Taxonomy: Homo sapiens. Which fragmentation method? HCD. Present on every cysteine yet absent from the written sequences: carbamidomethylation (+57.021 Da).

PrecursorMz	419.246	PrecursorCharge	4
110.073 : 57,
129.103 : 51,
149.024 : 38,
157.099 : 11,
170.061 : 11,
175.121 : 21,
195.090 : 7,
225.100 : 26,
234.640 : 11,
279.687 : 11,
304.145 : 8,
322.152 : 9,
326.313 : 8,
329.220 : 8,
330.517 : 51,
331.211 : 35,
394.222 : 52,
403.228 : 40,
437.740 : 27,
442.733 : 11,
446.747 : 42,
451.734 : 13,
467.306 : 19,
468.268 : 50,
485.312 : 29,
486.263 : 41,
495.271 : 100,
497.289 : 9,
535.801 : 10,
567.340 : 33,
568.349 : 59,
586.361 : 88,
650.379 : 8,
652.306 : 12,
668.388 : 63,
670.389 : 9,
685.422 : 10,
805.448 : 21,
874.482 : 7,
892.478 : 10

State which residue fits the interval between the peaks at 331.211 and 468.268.
A difference of 137.057 is observed; it matches histidine (H), residue mass 137.059.

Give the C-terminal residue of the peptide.
The residue is arginine (R).

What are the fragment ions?
175.121 y1, 331.211 y3, 468.268 y4, 234.640 y4++, 567.340 y5, 668.388 y6, 805.448 y7, 403.228 y7++, 892.478 y8, 446.747 y8++, 495.271 y9++, 330.517 y9+++, 485.312 b5, 586.361 b6, 685.422 b7, 650.379 y6-H2O, 394.222 y7-H2O++, 437.740 y8-H2O++, 486.263 y9-H2O++, 535.801 y10-H2O++, 467.306 b5-H2O, 568.349 b6-H2O, 129.103 internal GV-CO, 157.099 internal GV, 195.090 internal HG, 225.100 internal SH, 304.145 internal PSH-H2O, 322.152 internal PSH, 329.220 internal KVT, 110.073 H immonium

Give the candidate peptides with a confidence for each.
#1 SGLKVTVPSHTVHGVR [0.99]

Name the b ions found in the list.
b5, b6 and b7.

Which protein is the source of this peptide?
HEPACAM family member 2 (HEPACAM2, A8MVW5), residues 30 to 45.